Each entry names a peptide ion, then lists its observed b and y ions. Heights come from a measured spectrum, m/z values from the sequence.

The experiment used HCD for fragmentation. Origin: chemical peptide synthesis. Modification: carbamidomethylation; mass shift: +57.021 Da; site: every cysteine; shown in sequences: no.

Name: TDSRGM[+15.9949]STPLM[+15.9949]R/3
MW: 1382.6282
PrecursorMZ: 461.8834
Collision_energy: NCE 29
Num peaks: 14
175.119 9 y1
217.082 14 b2
266.649 29 y4²⁺
332.640 7 b6²⁺
376.156 4 b7²⁺
435.238 3 y3
460.215 4 b4
532.291 100 y4
584.284 39 y10²⁺
641.798 27 y11²⁺
664.272 11 b6
720.371 5 y6
751.304 9 b7
852.352 7 b8

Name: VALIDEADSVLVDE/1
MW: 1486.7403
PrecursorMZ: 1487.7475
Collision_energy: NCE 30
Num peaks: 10
171.113 17 b2
284.197 100 b3
397.281 54 b4
512.308 34 b5
641.350 43 b6
712.388 43 b7
827.415 67 b8
914.447 69 b9
1013.515 23 b10
1126.599 14 b11

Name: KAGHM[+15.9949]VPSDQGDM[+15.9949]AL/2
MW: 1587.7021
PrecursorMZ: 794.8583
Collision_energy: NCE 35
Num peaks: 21
132.102 8 y1
200.139 3 b2
203.139 10 y2
257.161 3 b3
350.174 18 y3
394.220 28 b4
470.221 11 b9²⁺
534.251 15 b10²⁺
541.255 24 b5
562.761 12 b11²⁺
620.275 94 b12²⁺
640.324 100 b6
650.281 6 y6
693.792 31 b13²⁺
729.311 8 b14²⁺
824.408 7 b8
939.435 29 b9
949.393 28 y9
1067.494 12 b10
1124.515 5 b11
1239.542 11 b12

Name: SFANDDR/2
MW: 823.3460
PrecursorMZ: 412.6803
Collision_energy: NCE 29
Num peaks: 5
175.119 35 y1
235.108 26 b2
290.146 33 y2
519.216 27 y4
590.253 100 y5

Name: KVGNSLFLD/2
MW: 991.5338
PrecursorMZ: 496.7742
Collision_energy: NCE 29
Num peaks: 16
134.045 29 y1
228.171 1 b2
247.129 51 y2
285.192 1 b3
300.179 7 b6²⁺
373.713 5 b7²⁺
394.197 4 y3
399.235 2 b4
430.255 1 b8²⁺
486.267 8 b5
507.281 1 y4
594.313 1 y5
599.351 41 b6
746.420 100 b7
765.378 1 y7
859.504 14 b8

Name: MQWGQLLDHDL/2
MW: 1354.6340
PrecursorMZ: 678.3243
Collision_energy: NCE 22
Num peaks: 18
132.102 4 y1
260.106 70 b2
384.188 3 y3
446.186 12 b3
499.215 12 y4
503.207 4 b4
548.775 13 y9²⁺
555.263 3 b9²⁺
612.299 14 y5
612.804 21 y10²⁺
631.266 5 b5
725.383 11 y6
744.350 5 b6
853.441 5 y7
857.434 4 b7
910.463 36 y8
972.461 2 b8
1096.542 100 y9